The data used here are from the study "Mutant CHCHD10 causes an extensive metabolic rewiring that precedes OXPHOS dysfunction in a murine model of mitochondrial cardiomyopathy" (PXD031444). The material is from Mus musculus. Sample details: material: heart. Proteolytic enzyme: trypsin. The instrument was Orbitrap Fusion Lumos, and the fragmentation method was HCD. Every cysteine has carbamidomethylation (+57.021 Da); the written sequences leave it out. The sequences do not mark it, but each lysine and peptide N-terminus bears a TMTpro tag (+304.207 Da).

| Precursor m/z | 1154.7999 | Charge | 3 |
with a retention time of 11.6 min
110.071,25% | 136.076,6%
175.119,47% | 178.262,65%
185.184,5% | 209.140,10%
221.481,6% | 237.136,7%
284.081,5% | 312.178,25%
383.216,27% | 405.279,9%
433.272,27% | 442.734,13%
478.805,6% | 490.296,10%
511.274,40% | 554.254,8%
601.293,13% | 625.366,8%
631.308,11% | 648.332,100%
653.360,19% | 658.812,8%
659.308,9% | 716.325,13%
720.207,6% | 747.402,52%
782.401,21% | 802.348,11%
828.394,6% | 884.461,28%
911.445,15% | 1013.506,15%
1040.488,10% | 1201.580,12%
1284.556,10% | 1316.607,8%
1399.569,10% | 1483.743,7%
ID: QGYEEEEDDDDDDGDDDSTEHVHQAHR
Posterior probability: 99%
Chemical formula: C131[13C]7H197N39[15N]2O64 | Calculated mass: 3461.3597 Da | Error: +5.3 ppm | Matched intensity: 83% | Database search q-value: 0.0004 | Organism: Mus musculus | Neutral mass: 3461.378 Da | Residues the ladder does not order: E7-D8, G14-D15, S18-T19
Fragment annotation:
110.071,25% imm. H | 136.076,6% imm. Y
175.119,47% y1 | 178.262,65% none
185.184,5% none | 209.140,10% internal HV-CO
221.481,6% none | 237.136,7% internal HV
284.081,5% none | 312.178,25% y2
383.216,27% y3 | 405.279,9% a1
433.272,27% b1 | 442.734,13% y7²⁺
478.805,6% none | 490.296,10% b2
511.274,40% y4 | 554.254,8% none
601.293,13% y10²⁺ | 625.366,8% a3
631.308,11% y5-NH3 | 648.332,100% y5
653.360,19% b3 | 658.812,8% y11²⁺
659.308,9% y11²⁺+i | 716.325,13% y12²⁺
720.207,6% none | 747.402,52% y6
782.401,21% b4 | 802.348,11% y14²⁺
828.394,6% none | 884.461,28% y7
911.445,15% b5 | 1013.506,15% y8
1040.488,10% b6 | 1201.580,12% y10
1284.556,10% b8 | 1316.607,8% y11
1399.569,10% none | 1483.743,7% none